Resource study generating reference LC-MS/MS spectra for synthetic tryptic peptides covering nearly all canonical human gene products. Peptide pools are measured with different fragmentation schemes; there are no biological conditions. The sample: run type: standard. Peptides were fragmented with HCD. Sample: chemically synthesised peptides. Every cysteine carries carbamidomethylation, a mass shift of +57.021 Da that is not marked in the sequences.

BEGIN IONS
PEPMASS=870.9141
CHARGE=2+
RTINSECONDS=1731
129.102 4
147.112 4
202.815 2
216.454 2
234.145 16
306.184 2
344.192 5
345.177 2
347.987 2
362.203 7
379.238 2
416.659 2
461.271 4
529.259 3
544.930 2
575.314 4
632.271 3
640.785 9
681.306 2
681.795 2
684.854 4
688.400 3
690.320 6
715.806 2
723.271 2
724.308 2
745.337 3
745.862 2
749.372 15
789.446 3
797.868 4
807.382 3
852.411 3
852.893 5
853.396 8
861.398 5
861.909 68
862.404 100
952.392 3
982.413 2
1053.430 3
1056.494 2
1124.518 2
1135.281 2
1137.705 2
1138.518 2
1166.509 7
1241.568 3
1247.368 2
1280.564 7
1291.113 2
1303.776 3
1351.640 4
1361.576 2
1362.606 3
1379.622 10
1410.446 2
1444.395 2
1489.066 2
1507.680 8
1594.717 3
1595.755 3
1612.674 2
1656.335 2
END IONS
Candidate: QDEERYMTLNVQSK
Est. probability: 99%
Chemical formula: C72H117N21O27S
Theoretical neutral mass: 1739.8148 Da
Matched intensity: 79%
Explained peaks:
129.10: y1-H2O
147.11: y1
234.15: y2
344.19: y3-H2O
345.18: y3-NH3
362.20: y3
461.27: y4
575.31: y5
632.27: b10-NH3^2
640.79: b10^2
681.31: b11-H2O^2
681.80: b11-NH3^2
684.85: y11^2
688.40: y6
690.32: b11^2
745.34: b12-H2O^2
749.37: y12^2
789.45: y7
797.87: b13^2
861.91: prec-H2O^2
862.40: prec-NH3^2
952.39: b7
1053.43: b8
1138.52: a9
1166.51: b9
1280.56: b10
1362.61: b11-NH3
1379.62: b11
1507.68: b12
1594.72: b13
1595.76: y13-NH3